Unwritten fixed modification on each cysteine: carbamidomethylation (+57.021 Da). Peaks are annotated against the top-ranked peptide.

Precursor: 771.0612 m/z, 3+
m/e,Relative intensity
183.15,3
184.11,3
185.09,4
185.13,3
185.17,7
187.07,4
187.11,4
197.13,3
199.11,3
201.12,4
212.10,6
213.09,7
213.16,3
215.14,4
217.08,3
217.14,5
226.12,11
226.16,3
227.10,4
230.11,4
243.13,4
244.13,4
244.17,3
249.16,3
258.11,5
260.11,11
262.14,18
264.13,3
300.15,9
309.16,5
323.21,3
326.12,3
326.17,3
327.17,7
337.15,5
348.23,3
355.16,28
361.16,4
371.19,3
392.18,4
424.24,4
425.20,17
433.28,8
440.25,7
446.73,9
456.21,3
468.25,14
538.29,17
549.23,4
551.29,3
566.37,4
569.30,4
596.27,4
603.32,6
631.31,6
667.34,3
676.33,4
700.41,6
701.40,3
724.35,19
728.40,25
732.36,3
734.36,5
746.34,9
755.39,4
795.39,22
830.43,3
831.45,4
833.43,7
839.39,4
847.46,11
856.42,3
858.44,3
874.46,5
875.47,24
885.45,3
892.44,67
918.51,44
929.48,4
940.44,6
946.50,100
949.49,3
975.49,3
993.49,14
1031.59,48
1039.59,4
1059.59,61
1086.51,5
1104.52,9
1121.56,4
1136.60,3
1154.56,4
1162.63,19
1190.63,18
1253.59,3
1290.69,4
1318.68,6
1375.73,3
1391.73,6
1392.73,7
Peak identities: int(AI) 185.13; a2 185.17; int(GE) 187.07; int(TP) 199.11; int(VT) 201.12; int(QT-H2O) 212.10; b2 213.16; int(EL-CO) 215.14; int(PAG) 226.12; int(QT) 230.11; int(EL) 243.13; y2-H2O 244.13; int(AGE) 258.11; int(MQ) 260.11; y2 262.14; int(GEL) 300.15; int(QTP-H2O) 309.16; int(QTP) 327.17; int(PAGE) 355.16; int(MQT) 361.16; int(AGEL) 371.19; int(LYD) 392.18; y3 425.20; y8++ 446.73; int(PAGEL) 468.25; y4 538.29; int(PAGELY) 631.31; y5 667.34; y6 724.35; b6 728.40; y7 795.39; b7-NH3 858.44; b7 875.47; y8 892.44; a8 918.51; b8-NH3 929.48; b8 946.50; y9-H2O 975.49; y9 993.49; a9 1031.59; b9 1059.59; y10-NH3 1104.52; y10 1121.56; a10 1162.63; b10 1190.63; a11 1290.69; b11 1318.68
Leading candidate: LVTREEFAIMQTPAGELYDK (high)
Molecular formula: C103H163N25O33S; Error: +2.2 ppm; Explained intensity: 76%; Bonds covered: 14 of 19; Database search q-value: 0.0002; Protein match: Stalled ribosome sensor GCN1 (GCN1, Q92616); Organism: Homo sapiens; Precursor neutral mass: 2310.162 Da; Stretches of unproven order: L1-V2, T3-E6, D19-K20

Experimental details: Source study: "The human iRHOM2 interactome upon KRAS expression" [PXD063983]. The sample derives from Homo sapiens. Recorded for this sample: material: cells (anti-HA immunoprecipitate); genotype: HA-iRhom2 wild type; treatment: KRAS G12V expression; medium: DMEM high glucose with 10% FBS; extract: anti-HA pull-down, on-bead tryptic digest. enzyme=trypsin. Precursors were fragmented using HCD; instrument: Q Exactive.